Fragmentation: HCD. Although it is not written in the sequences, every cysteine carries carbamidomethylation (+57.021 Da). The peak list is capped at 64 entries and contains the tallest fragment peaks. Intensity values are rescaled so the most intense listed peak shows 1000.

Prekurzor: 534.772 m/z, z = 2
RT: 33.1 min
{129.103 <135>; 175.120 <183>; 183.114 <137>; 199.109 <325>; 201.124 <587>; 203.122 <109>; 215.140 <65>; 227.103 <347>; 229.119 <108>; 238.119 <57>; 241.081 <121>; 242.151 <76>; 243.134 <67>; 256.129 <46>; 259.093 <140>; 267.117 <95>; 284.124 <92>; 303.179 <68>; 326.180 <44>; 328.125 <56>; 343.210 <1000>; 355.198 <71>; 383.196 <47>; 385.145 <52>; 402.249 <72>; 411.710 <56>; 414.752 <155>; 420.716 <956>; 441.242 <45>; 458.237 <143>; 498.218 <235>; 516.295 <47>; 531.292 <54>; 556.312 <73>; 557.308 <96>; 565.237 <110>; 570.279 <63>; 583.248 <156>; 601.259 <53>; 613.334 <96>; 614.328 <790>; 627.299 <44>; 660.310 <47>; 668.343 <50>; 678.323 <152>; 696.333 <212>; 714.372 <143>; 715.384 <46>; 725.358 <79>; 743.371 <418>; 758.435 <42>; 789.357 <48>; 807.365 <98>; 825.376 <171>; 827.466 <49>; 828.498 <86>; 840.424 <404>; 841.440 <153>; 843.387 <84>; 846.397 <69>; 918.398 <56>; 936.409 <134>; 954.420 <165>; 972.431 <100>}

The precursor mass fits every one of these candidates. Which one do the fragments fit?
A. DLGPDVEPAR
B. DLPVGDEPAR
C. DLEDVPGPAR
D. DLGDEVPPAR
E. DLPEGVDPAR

E fits best.

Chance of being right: 99%
Matched peaks: 343.210 [y3]; 420.716 [y8²⁺]; 614.328 [y6]; 201.124 [a2]; 743.371 [y7]; 840.424 [y8]; 227.103 [PE internal]; 199.109 [PE-CO internal]; 498.218 [PEGVD internal]; 175.120 [y1]; 458.237 [y4]; 229.119 [b2]; 557.308 [y5]; 284.124 [PEG internal]; 725.358 [y7-H2O]; 411.710 [y8-H2O²⁺]; 383.196 [PEGV internal]; 326.180 [y3-NH3]